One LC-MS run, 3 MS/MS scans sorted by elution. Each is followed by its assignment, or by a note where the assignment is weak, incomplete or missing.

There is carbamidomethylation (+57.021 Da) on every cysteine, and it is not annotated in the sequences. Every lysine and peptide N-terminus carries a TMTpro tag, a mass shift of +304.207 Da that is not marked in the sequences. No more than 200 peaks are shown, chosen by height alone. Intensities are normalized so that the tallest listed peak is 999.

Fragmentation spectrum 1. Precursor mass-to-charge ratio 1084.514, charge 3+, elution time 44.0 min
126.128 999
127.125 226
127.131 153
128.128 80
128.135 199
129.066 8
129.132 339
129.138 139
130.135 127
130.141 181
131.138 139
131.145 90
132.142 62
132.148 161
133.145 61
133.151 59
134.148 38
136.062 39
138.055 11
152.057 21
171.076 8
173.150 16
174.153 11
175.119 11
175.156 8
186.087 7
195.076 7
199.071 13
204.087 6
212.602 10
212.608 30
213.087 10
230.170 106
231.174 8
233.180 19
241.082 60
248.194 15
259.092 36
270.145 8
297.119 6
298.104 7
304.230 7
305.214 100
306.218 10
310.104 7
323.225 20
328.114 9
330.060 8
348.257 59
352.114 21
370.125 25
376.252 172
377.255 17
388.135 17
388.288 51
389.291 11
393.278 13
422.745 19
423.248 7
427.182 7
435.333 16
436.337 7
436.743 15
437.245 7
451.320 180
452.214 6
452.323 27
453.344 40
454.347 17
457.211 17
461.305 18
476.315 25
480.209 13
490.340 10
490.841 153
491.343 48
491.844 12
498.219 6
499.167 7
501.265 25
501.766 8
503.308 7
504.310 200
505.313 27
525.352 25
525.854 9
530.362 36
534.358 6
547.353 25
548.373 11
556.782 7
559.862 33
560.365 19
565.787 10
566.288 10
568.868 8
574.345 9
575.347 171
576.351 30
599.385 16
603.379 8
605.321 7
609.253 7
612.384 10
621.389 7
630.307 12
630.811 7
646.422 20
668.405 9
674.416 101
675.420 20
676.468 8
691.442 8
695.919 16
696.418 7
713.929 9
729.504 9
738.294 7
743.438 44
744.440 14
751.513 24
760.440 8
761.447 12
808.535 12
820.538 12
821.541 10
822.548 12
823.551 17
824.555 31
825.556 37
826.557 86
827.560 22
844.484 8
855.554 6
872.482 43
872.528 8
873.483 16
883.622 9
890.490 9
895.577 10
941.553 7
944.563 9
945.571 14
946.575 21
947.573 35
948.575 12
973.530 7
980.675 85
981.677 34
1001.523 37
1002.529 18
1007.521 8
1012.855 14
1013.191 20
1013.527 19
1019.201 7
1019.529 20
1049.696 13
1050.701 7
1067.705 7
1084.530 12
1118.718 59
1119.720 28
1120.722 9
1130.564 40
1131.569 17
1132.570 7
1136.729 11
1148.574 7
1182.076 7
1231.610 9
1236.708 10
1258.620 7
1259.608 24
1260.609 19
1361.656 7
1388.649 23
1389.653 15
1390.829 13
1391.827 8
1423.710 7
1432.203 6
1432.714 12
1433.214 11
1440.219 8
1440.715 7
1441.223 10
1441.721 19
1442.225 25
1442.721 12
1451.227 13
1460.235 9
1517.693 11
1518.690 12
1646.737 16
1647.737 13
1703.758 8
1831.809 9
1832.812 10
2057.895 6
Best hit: AQAVS[+79.9663]EEEEEEEGQSSS[+79.9663]PKK isolated at M+1
P(correct): 99%
Chemical formula: C111[13C]21H217N27[15N]6O56P2
Protein match: ATP-dependent RNA helicase DDX24 (Ddx24, Q9ESV0)
Protein positions: 76-95
Observed mass: 3250.520 Da (M+1 peak)
Order taken from the database: S5-S16
Marked peaks: 126.13 tag reporter, 129.13 tag reporter, 127.13 tag reporter, 504.31 b2+, 128.14 tag reporter, 130.14 tag reporter, 451.32 y1+, 376.25 b1+, 575.35 b3+, 132.15 tag reporter, 127.13 tag reporter, 490.84 y3++, 131.14 tag reporter, 129.14 tag reporter, 130.14 tag reporter, 674.42 b4+, 305.21 tag ion, 131.15 tag reporter, 980.68 y3+, 128.13 tag reporter, 132.14 tag reporter, 133.15 tag reporter, 241.08 internal EE-H2O, 348.26 a1+, 133.15 tag reporter, 491.34 y3++ iso1, 743.44 b5-H3PO4+, 872.48 b6-H3PO4+, 1130.56 b8-H3PO4+, 134.15 tag reporter, 1001.52 b7-H3PO4+, 530.36 internal PK, 259.09 internal EE, 981.68 y3+ iso1, 576.35 b3+ iso1, 505.31 b2+ iso1, 452.32 y1+ iso1, 476.32 a2+, 370.13 internal EEE-H2O, 525.35 y4-H3PO4++, 547.35 a3+, 1259.61 b9-H3PO4+, 1388.65 b10-H3PO4+, 675.42 b4+ iso1, 646.42 a4+, 1260.61 b9-H3PO4+ iso1, 1002.53 b7-H3PO4+ iso1, 388.14 internal EEE, 1131.57 b8-H3PO4+ iso1, 377.26 b1+ iso1, 873.48 b6-H3PO4+ iso1, 1646.74 b12-H3PO4+, 1389.65 b10-H3PO4+ iso1, 744.44 b5-H3PO4+ iso1, 1647.74 b12-H3PO4+ iso1, 1049.70 y4-H3PO4+, 1518.69 b11-H3PO4+ iso1, 491.84 y3++ iso2, 1517.69 b11-H3PO4+, 1136.73 y5-H3PO4+, 612.38 y6-H3PO4++, 306.22 tag ion iso1, 1832.81 b14-H3PO4+ iso1, 525.85 y4-H3PO4++ iso1, 1831.81 b14-H3PO4+, 574.35 y4++, 883.62 y2+, 568.87 y5-H3PO4++, 1703.76 b13-H3PO4+, 186.09 internal GQ, 1050.70 y4-H3PO4+ iso1, 1132.57 b8-H3PO4+ iso2

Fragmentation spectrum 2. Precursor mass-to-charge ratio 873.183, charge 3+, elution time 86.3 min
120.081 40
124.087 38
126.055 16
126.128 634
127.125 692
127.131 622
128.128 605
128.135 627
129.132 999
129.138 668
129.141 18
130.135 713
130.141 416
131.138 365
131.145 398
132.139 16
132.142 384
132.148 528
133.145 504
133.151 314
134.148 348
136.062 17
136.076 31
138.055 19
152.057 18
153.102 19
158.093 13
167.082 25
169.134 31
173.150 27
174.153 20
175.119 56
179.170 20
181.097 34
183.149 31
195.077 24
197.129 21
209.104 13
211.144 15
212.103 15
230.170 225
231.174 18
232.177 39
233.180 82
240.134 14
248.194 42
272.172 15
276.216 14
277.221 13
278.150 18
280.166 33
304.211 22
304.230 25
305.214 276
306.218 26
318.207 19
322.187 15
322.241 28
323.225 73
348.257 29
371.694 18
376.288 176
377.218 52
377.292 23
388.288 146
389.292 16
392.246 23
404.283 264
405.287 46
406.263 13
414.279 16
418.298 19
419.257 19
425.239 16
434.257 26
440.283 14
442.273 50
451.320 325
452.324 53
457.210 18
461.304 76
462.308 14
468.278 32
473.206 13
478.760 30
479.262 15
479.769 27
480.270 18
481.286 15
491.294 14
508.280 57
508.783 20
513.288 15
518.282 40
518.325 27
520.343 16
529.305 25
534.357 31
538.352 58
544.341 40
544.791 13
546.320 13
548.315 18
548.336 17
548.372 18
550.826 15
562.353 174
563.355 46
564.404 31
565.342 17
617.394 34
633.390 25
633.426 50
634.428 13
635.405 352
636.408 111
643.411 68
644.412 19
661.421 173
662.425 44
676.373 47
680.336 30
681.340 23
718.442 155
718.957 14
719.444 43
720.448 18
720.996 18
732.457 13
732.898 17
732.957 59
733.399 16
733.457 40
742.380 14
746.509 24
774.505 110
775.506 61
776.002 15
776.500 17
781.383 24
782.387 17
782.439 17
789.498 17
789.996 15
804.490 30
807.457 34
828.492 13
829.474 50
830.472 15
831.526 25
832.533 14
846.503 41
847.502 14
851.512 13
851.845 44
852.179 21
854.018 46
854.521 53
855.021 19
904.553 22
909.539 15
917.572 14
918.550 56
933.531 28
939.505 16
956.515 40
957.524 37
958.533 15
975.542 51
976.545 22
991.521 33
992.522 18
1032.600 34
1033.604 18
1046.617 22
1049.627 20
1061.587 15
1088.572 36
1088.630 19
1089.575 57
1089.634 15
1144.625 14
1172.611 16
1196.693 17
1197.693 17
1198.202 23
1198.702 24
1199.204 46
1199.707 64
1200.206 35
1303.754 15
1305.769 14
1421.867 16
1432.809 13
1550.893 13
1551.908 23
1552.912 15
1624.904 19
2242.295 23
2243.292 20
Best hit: VGTVIGSNKLEQM[+15.9949]PSK isolated at M+1
P(correct): 99%
Chemical formula: C96[13C]21H201N23[15N]6O34S
Protein match: Poly [ADP-ribose] polymerase (Parp1, Q921K2)
Protein positions: 592-607
Observed mass: 2616.527 Da (M+1 peak)
Order taken from the database: none
Marked peaks: 129.13 tag reporter, 130.14 tag reporter, 127.13 tag reporter, 129.14 tag reporter, 126.13 tag reporter, 128.14 tag reporter, 127.13 tag reporter, 128.13 tag reporter, 132.15 tag reporter, 133.15 tag reporter, 130.14 tag reporter, 131.15 tag reporter, 132.14 tag reporter, 131.14 tag reporter, 635.41 y3+, 134.15 tag reporter, 451.32 y1+, 133.15 tag reporter, 305.21 tag ion, 404.28 b1+, 376.29 a1+, 562.35 b3+, 661.42 b4+, 718.44 y4-CH4SO+, 636.41 y3+ iso1, 774.51 b5+, 461.30 b2+, 643.41 b4-H2O+, 775.51 b5+ iso1, 732.96 b9++, 538.35 y2+, 918.55 b7+, 452.32 y1+ iso1, 854.52 b11++ iso1, 975.54 y6-CH4SO+, 633.43 a4+, 854.02 b11++, 563.36 b3+ iso1, 405.29 b1+ iso1, 662.43 b4+ iso1, 851.85 p-CH4SO+++ iso1, 719.44 y4-CH4SO+ iso1, 846.50 y5-CH4SO+, 733.46 b9++ iso1, 544.34 b3-H2O+, 617.39 y3-H2O+, 1032.60 b8+, 534.36 a3+, 306.22 tag ion iso1, 831.53 b6+, 746.51 a5+, 377.29 a1+ iso1, 976.55 y6-CH4SO+ iso1, 852.18 p-CH4SO+++ iso2, 855.02 b11++ iso2, 644.41 b4-H2O+ iso1, 318.21 y3++, 1088.63 y7-CH4SO+, 129.14 tag reporter, 720.45 y4-CH4SO+ iso2, 1033.60 b8+ iso1, 782.44 y4+, 789.50 b10++, 520.34 y2-H2O+, 132.14 tag reporter, 790.00 b10++ iso1, 909.54 b12-NH3++, 1089.63 y7-CH4SO+ iso1, 462.31 b2+ iso1, 847.50 y5-CH4SO+ iso1, 832.53 b6+ iso1, 851.51 p-CH4SO+++, 634.43 a4+ iso1

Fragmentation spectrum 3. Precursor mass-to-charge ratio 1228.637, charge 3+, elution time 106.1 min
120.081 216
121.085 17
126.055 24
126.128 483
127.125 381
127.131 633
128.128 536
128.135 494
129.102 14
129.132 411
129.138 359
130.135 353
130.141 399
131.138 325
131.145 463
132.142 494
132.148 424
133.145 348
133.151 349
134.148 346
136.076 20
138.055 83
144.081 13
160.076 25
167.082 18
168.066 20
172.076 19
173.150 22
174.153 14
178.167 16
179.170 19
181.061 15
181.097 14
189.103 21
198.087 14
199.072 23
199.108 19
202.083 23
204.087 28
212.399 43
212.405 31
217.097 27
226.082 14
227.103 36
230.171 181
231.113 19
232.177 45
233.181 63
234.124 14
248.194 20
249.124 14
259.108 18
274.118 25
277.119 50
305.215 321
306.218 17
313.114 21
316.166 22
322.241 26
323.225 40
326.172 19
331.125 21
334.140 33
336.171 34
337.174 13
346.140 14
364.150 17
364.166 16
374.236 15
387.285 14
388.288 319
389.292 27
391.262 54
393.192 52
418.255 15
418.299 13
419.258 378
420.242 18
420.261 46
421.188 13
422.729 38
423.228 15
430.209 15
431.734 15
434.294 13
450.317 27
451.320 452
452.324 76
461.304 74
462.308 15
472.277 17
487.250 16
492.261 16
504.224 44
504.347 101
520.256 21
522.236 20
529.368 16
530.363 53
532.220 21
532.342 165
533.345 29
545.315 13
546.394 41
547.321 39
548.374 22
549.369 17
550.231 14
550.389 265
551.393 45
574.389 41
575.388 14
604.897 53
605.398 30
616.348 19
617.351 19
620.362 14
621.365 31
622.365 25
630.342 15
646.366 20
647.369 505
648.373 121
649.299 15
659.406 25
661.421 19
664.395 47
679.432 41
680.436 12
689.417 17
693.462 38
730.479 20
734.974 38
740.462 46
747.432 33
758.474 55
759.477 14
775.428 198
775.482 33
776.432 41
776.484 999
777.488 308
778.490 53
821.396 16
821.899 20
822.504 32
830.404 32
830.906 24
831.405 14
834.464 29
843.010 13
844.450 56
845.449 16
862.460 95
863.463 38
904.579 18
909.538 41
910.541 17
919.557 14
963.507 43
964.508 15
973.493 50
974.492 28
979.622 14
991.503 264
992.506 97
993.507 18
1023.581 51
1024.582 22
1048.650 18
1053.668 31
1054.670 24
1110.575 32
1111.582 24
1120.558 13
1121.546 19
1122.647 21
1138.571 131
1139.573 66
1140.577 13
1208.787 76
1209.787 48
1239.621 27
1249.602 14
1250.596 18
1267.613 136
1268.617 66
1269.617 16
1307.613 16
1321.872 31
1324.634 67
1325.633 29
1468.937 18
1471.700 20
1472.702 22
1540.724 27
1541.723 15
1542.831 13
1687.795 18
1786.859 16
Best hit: NIDQSEFEGFS[+79.9663]FVNSEFLKPEVK isolated at M+1
P(correct): 65%
Alternatives: NIDQSEFEGFSFVNS[+79.9663]EFLKPEVK isolated at M+1 (prob. 35%)
Protein match: Isoform Beta-II of Protein kinase C beta type (Prkcb, P68404-2)
Protein positions: 650-672
Observed mass: 3682.889 Da (M+1 peak)
Marked peaks for the leading candidate: 776.48 y4+, 127.13 tag reporter, 128.13 tag reporter, 647.37 b3+, 132.14 tag reporter, 128.14 tag reporter, 126.13 tag reporter, 131.15 tag reporter, 451.32 y1+, 132.15 tag reporter, 129.13 tag reporter, 130.14 tag reporter, 127.13 tag reporter, 419.26 b1+, 129.14 tag reporter, 130.14 tag reporter, 133.15 tag reporter, 133.15 tag reporter, 134.15 tag reporter, 131.14 tag reporter, 305.22 tag ion, 777.49 y4+ iso1, 550.39 y2+, 991.50 b6+, 120.08 imm F, 775.43 b4+, 532.34 b2+, 1267.61 b8+, 1138.57 b7+, 648.37 b3+ iso1, 504.35 a2+, 992.51 b6+ iso1, 862.46 b5+, 452.32 y1+ iso1, 1208.79 y5+, 1324.63 b9+, 1139.57 b7+ iso1, 1268.62 b8+ iso1, 844.45 b5-H2O+, 758.47 y4-H2O+, 391.26 a1+, 778.49 y4+ iso2, 604.90 y5++, 530.36 internal KP, 277.12 internal EF, 973.49 b6-H2O+, 1209.79 y5+ iso1, 420.26 b1+ iso1, 551.39 y2+ iso1, 963.51 a6+, 776.43 b4+ iso1, 546.39 internal LK, 679.43 y3+, 734.97 y7++, 863.46 b5+ iso1, 693.46 internal FLK, 227.10 internal PE, 747.43 a4+, 334.14 internal FEG, 822.50 internal EFLK, 1110.58 a7+, 1321.87 y6+, 605.40 y5++ iso1, 533.35 b2+ iso1, 834.46 a5+, 1325.63 b9+ iso1, 974.49 b6-H2O+ iso1, 1239.62 a8+, 1540.72 b11-H3PO4+, 659.41 internal KPE, 1111.58 a7+ iso1, 202.08 internal NS, 1472.70 b10+ iso1, 313.11 internal DQS-H2O, 331.13 internal DQS, 1471.70 b10+, 661.42 y3-H2O+, 199.11 internal PE-CO, 1121.55 b7-NH3+, 326.17 internal PEV, 1468.94 y7+, 259.11 internal EF-H2O, 1250.60 b8-NH3+, 993.51 b6+ iso2, 1687.80 b12-H3PO4+, 121.09 imm F iso1, 306.22 tag ion iso1, 364.15 internal SEF, 1786.86 b13-H3PO4+, 1307.61 b9-NH3+, 845.45 b5-H2O+ iso1, 1269.62 b8+ iso2, 1541.72 b11-H3PO4+ iso1, 964.51 a6+ iso1, 630.34 b3-NH3+, 759.48 y4-H2O+ iso1, 1249.60 b8-H2O+, 346.14 internal SEF-H2O, 249.12 internal EF-CO, 1120.56 b7-H2O+, 434.29 y1-NH3+, 843.01 y9++, 1140.58 b7+ iso2, 680.44 y3+ iso1

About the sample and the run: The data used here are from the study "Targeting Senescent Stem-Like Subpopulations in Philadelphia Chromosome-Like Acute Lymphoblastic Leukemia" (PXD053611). Sample origin: Mus musculus. Experimental condition: run type: fraction series; material: leukemia cells from xenograft; health: CRLF2-rearranged Ph-like B-cell acute lymphoblastic leukemia; treatment: ruxolitinib in vivo; extract: TiO2 phosphopeptide enrichment; mixed channels: ruxolitinib 0, 3, 7, 28, 56 days in two xenograft models; fraction: 19. Digestion enzyme: trypsin. Instrument and fragmentation method: Q Exactive HF, HCD.